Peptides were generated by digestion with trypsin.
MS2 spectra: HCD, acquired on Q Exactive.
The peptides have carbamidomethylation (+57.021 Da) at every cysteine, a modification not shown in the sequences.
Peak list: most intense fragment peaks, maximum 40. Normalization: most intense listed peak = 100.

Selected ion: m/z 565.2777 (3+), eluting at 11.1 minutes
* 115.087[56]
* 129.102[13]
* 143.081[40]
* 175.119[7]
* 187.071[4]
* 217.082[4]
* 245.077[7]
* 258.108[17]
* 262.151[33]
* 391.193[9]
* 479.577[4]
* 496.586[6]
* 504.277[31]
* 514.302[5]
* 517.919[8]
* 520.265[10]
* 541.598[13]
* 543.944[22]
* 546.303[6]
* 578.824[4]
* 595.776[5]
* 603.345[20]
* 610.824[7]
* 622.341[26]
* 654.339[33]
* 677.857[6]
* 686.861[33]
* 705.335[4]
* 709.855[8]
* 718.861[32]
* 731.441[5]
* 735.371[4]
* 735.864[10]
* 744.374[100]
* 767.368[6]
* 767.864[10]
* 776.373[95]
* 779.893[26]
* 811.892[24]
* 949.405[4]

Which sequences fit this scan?
AADESERGM(+15.99)KVIESR
Chance of being right: 99%
Close rivals: none

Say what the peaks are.
744.374	y13-CH4SO++
776.373	y13++
115.087	a2+
143.081	b2+
654.339	y11++
262.151	y2+
686.861	y12-CH4SO++
718.861	y12++
504.277	y4+
622.341	y11-CH4SO++
779.893	y14-CH4SO++
811.892	y14++
543.944	p-CH4SO+++
603.345	y5+
258.108	b3+
541.598	y14+++
767.864	y13-NH3++
391.193	y3+
517.919	y13+++
709.855	y12-H2O++
245.077	DE internal
175.119	y1+
610.824	y10++
767.368	y13-H2O++
546.303	y9++
595.776	b11++
731.441	y6+
514.302	y9-CH4SO++
217.082	ES internal
479.577	y12+++
187.071	AD internal
578.824	y10-CH4SO++